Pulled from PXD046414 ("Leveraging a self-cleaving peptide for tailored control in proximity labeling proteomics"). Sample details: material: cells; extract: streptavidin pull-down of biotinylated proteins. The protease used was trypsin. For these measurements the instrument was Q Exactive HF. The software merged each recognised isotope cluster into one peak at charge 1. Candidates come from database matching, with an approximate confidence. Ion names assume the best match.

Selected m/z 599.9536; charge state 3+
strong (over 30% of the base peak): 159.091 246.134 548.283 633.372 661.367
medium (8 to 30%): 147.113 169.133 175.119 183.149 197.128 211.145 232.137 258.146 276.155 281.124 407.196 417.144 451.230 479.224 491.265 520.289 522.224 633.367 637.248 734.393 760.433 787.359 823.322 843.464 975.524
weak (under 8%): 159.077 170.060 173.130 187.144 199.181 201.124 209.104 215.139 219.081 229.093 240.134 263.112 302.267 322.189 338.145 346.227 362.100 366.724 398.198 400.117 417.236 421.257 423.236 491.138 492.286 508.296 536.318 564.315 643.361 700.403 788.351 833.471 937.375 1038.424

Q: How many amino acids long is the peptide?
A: Residues: 15.

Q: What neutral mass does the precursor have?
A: Multiplying (m/z − 1.00728) by 3 gives a neutral mass of 1796.839 Da.

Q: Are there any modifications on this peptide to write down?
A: Nope.

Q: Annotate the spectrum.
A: 147.113 = y1, 159.091 = imm. W, 183.149 = a2, 211.145 = b2, 258.146 = y2-H2O, 276.155 = y2, 362.100 = internal DDM, 407.196 = y3, 421.257 = internal HGII, 522.224 = y4, 637.248 = y5, 760.433 = b7, 823.322 = y6, 843.464 = b8-H2O, 937.375 = y7, 975.524 = b9, 1038.424 = y8

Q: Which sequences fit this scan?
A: PIEHGIITNWDDMEK
Confidence: 0.99
Alternative assignments: none found

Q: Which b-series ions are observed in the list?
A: b2, b7 and b9.

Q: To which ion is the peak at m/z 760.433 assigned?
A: m/z 760.433 is b7: the first 7 residues (PIEHGII), charge 1+.